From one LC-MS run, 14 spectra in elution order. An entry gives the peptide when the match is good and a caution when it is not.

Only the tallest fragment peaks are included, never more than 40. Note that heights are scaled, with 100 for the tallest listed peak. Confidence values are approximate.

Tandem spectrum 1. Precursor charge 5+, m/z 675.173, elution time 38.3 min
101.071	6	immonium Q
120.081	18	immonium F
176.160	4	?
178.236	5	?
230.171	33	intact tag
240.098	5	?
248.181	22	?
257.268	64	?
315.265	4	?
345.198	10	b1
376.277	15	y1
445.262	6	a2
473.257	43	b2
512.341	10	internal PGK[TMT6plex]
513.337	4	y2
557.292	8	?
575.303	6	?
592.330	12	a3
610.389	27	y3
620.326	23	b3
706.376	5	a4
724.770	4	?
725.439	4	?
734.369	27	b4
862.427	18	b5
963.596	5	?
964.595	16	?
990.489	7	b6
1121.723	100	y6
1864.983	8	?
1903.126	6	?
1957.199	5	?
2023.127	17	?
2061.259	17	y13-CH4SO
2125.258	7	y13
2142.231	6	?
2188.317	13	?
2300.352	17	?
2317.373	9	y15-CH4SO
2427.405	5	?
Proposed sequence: [TMT6plex]-DQFNQQQQSQM[Oxidation]NK[TMT6plex]GIPGK[TMT6plex]PHK[TMT6plex] isolated at M+1, 65%; [TMT6plex]-DQFNQQQQSQM[Oxidation]N[Deamidated]K[TMT6plex]GIPGK[TMT6plex]PHK[TMT6plex], 15%; [TMT6plex]-DQFNQQQQ[Deamidated]SQM[Oxidation]NK[TMT6plex]GIPGK[TMT6plex]PHK[TMT6plex], 10%; [TMT6plex]-DQFNQQQ[Deamidated]QSQM[Oxidation]NK[TMT6plex]GIPGK[TMT6plex]PHK[TMT6plex], 5%
Either deamidation, or the instrument picked a heavier isotope.

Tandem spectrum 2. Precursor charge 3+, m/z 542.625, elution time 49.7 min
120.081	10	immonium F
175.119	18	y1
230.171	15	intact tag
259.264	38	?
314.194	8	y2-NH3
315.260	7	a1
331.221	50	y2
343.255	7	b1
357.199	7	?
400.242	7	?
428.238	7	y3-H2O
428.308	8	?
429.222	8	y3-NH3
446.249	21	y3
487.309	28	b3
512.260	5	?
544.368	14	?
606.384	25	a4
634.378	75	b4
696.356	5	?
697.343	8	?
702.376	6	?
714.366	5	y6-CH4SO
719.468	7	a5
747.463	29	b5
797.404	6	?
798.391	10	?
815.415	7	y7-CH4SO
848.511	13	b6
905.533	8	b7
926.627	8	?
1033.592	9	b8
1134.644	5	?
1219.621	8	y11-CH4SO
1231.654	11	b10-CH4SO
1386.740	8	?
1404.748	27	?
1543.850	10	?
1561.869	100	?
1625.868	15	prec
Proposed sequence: [TMT6plex]-ISGFITGQM[Oxidation]N[Deamidated]RR, 98%

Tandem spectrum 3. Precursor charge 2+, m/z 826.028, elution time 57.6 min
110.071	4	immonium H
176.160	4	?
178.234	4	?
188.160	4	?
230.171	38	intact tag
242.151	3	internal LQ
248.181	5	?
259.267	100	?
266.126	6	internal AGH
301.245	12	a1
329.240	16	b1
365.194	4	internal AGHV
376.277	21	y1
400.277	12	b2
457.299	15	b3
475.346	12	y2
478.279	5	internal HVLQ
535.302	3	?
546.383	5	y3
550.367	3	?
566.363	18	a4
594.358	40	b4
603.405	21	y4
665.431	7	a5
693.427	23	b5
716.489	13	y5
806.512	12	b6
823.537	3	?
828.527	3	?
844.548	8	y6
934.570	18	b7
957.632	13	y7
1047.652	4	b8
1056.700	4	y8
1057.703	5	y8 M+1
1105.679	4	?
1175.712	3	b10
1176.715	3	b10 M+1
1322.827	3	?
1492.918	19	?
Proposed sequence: [TMT6plex]-VAGHVLQIGAVK[TMT6plex] isolated at M+1, 99%

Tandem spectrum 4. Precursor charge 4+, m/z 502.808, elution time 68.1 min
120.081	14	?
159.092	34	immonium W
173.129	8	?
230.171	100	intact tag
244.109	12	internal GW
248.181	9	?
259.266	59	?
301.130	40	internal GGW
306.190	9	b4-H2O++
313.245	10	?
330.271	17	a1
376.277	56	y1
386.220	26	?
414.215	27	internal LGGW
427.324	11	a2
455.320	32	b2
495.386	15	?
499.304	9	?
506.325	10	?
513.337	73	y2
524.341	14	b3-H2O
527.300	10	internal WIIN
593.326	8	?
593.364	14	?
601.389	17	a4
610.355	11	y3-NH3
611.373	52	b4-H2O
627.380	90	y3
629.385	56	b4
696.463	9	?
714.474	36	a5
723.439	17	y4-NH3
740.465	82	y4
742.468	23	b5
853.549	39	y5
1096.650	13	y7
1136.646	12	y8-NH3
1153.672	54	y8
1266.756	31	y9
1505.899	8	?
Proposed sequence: [TMT6plex]-KPSSILGGWIINHK[TMT6plex], 85%; K[TMT6plex]PSSILGGWIINHK[TMT6plex], 10%
Too few site-determining ions to place the modification firmly.

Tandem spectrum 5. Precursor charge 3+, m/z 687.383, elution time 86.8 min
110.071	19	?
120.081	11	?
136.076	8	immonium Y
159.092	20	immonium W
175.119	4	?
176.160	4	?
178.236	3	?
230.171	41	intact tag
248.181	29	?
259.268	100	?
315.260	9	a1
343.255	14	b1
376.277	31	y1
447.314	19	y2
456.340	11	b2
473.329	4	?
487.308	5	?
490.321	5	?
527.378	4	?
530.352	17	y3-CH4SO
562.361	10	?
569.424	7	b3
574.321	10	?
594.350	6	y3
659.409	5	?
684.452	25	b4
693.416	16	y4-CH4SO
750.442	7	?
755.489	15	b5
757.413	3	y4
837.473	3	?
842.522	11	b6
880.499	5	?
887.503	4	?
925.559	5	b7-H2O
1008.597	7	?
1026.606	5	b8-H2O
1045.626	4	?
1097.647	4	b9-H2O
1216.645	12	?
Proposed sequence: [TMT6plex]-IILDASTTAWYM[Oxidation]AK[TMT6plex] isolated at M+2, 99%

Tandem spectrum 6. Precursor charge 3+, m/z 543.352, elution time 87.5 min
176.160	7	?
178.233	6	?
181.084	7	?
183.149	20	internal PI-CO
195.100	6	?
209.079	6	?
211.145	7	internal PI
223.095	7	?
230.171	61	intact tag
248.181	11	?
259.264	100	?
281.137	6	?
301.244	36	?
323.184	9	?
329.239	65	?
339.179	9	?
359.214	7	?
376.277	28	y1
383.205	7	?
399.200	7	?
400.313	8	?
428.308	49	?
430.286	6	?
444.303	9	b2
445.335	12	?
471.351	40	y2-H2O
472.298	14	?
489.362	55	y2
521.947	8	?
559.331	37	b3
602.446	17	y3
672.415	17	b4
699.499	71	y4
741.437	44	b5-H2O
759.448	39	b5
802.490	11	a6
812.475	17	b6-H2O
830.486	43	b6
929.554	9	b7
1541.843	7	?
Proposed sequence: [TMT6plex]-TLDISAVPILK[TMT6plex], 99%

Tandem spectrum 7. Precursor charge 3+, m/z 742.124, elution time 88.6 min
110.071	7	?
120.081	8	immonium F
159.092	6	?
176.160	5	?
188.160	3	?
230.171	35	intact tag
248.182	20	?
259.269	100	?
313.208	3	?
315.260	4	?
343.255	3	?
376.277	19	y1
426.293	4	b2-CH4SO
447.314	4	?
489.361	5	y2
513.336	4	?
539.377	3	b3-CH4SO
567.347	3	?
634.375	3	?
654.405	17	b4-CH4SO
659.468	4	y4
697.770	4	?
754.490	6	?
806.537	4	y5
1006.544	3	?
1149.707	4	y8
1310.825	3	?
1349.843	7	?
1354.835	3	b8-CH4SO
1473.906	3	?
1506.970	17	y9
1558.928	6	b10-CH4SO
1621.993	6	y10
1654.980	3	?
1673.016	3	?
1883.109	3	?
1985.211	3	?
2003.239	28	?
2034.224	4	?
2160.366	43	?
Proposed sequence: [TMT6plex]-M[Oxidation]LLN[Deamidated]K[TMT6plex]LTEFGIIK[TMT6plex], 70%; something unlisted, 30%

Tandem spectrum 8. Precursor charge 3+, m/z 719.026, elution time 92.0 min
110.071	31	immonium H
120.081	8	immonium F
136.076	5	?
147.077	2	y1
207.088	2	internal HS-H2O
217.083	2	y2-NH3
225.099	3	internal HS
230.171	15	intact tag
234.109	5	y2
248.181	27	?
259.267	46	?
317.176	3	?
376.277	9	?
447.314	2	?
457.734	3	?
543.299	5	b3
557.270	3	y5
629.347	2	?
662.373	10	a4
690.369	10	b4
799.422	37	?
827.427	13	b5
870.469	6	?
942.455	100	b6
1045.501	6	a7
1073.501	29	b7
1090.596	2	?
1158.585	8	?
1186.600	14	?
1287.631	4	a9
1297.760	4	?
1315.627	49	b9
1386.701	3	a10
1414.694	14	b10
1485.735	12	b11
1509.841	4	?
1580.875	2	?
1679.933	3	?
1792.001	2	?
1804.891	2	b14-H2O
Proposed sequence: [TMT6plex]-Q[Ammonia-loss]TTFHDMIEVALHSVSQ, 70%; something unlisted, 30%

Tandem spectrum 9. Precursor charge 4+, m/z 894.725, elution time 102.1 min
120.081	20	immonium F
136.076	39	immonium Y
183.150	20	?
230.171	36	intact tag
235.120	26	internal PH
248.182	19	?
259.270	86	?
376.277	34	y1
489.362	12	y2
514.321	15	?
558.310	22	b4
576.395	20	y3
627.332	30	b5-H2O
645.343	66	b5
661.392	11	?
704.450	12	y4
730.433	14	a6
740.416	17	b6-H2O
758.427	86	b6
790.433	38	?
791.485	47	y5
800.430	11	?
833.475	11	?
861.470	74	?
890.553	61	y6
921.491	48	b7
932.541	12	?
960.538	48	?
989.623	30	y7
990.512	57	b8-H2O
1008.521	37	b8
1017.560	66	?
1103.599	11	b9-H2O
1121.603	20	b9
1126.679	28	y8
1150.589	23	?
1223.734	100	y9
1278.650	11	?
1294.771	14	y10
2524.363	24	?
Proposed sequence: [TMT6plex]-EAGASLYSLQEM[Oxidation]YQGFFLAPHVVSQSLK[TMT6plex] isolated at M+1, 98%

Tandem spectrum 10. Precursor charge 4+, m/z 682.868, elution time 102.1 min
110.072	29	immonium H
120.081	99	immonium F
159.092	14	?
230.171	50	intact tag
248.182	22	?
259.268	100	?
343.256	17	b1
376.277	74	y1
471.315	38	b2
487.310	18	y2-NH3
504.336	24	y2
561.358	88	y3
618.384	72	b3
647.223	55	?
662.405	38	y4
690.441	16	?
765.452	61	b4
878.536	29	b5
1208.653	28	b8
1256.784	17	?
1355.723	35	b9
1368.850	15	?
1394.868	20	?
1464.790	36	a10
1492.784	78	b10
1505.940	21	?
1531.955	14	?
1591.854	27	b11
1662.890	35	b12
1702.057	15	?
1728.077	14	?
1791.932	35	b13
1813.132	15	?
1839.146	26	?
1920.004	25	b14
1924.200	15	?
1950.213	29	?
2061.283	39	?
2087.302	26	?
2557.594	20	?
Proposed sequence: [TMT6plex]-IQFFLSQN[Deamidated]FHVAEQFTGQK[TMT6plex], 90%; [TMT6plex]-IQFFLSQ[Deamidated]NFHVAEQFTGQK[TMT6plex], 5%
Too few site-determining ions to place the modification firmly.

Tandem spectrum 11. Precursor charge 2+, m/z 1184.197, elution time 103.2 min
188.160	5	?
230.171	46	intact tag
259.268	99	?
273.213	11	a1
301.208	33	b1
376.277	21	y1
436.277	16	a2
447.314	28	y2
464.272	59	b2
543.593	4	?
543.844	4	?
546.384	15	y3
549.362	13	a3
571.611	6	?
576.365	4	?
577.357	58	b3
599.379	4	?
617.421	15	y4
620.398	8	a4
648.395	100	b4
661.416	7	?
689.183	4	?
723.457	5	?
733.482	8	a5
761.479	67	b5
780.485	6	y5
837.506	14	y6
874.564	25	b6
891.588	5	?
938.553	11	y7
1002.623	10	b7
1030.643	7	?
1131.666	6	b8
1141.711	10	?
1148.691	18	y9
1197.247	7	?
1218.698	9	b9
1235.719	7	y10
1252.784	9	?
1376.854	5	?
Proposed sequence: [TMT6plex]-AYLALLQESPLTGYAVAK[TMT6plex] isolated at M+1, 99%

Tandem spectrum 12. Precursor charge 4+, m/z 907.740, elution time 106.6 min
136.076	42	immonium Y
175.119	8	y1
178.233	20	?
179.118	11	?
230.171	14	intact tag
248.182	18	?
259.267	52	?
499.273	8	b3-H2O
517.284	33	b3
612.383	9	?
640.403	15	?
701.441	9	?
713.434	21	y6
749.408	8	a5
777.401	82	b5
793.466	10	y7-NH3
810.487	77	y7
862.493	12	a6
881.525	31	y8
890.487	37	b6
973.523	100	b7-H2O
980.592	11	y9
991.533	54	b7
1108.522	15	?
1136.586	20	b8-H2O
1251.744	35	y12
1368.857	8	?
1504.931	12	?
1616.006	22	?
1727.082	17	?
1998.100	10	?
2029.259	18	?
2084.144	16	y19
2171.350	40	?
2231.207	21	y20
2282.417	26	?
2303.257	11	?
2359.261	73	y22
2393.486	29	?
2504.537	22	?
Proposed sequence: [TMT6plex]-EASPYLTYLGAFSFQAQRN[Deamidated]GTLVAPPLTNLR isolated at M+2, 85%; something unlisted, 15%

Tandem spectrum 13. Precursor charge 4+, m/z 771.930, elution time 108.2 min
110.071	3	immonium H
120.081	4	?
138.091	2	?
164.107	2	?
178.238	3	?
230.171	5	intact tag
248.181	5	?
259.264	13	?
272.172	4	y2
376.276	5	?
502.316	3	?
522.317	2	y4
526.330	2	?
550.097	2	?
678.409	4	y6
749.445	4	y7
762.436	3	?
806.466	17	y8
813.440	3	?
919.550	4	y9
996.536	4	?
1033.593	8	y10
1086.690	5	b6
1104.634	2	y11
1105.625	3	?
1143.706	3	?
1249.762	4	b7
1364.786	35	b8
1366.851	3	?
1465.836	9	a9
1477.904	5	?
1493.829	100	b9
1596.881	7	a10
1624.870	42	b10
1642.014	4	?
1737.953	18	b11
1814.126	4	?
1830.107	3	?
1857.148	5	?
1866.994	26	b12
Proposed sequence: [TMT6plex]-K[TMT6plex]LEGISYDEMLELANLGAGVLHPR isolated at M+1, 99%

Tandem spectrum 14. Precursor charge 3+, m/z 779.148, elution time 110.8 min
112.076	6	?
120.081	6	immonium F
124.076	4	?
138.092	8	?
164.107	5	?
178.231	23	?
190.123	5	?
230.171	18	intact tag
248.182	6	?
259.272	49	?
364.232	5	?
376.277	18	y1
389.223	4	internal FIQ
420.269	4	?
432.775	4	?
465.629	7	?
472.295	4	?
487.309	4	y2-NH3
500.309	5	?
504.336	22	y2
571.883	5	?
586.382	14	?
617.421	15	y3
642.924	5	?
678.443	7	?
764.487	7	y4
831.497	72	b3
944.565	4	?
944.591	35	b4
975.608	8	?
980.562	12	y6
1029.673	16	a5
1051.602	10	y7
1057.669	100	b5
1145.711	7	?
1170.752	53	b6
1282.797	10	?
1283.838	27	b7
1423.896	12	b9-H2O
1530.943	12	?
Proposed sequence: [TMT6plex]-K[TMT6plex]EDILLLASEFIQK[TMT6plex] isolated at M+1, 99%

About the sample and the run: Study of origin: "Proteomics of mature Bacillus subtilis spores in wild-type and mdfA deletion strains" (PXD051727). The sample was prepared from Bacillus subtilis PY79. Recorded for this sample: strain: PY79; material: mature spores; extract: high pH reversed-phase peptide fraction; fraction: 7. Digestion protease: trypsin. The mass spectrometer was Orbitrap Fusion.